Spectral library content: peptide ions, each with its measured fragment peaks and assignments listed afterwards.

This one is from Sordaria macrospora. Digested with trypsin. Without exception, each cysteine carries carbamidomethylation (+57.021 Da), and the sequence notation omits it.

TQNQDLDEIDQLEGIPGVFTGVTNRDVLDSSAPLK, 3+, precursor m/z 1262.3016
344.154=2 b3
357.249=13 y3
358.136=2 int NQD
428.285=3 y4
472.213=2 b4
587.241=3 b5
602.350=10 y6
682.312=1 b6-H2O
683.296=1 b6-NH3
717.366=2 y7
815.348=2 b7
926.377=2 b8-H2O
944.382=1 b8
1057.473=1 b9
1186.642=3 y23(2+)
1187.125=5
1421.729=5
1471.765=3
1472.718=2
1486.241=3
1543.268=2 y29(2+)
1571.837=2 y15
1600.311=4
1657.798=3
1716.847=4
1778.880=2
1819.939=6 y17
1976.038=2 y19
2055.052=3 y20-H2O
2072.063=6
2073.078=100 y20
2243.192=13 y22
2372.165=1
2485.315=8 y24
2596.330=5 y25-NH3
2613.352=5 y25
2728.410=21 y26
Certainty: firm, 99%

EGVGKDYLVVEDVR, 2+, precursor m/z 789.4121
129.102=28
158.092=1 y1-NH3
169.060=3 b2-H2O
175.119=11 y1
186.123=27 int GK
187.071=12 b2
196.335=4
240.133=5
257.163=1 y2-NH3
258.144=1 a3
268.129=7 b3-H2O
274.187=100 y2
283.141=2
285.191=1 int VGK
286.139=3 b3
301.150=4 int GKD
301.799=5
325.151=2 b4-H2O
343.161=1 b4
389.214=8 y3
392.181=3 int DYL
435.236=1
453.247=3 b5-H2O
464.216=1 int GKDY
471.259=4 b5
491.246=1 int DYLV
518.255=12 y4
550.256=5
568.272=17 b6-H2O
577.298=3
586.280=7 b6
600.303=1 y5-NH3
617.324=30 y5
618.336=4 y10(2+)
646.846=10 y11(2+)
667.337=1
676.364=6
696.382=4 y12(2+)
703.343=4
716.394=40 y6
724.891=7 y13(2+)
731.332=6 b7-H2O
749.343=5 b7
771.404=4
775.433=5
780.405=41 prec-H2O(2+)
816.428=3
829.477=33 y7
844.418=7 b8-H2O
862.430=7 b8
915.487=2
943.494=6 b9-H2O
961.490=8 b9
992.540=49 y8
1019.498=4
1042.566=2 b10-H2O
1060.568=4 b10
1089.554=1 y9-H2O
1107.563=88 y9
1235.658=10 y10
1286.619=11 b12-H2O
1292.684=26 y11
1304.638=11 b12
1391.752=2 y12
Certainty: firm, 99%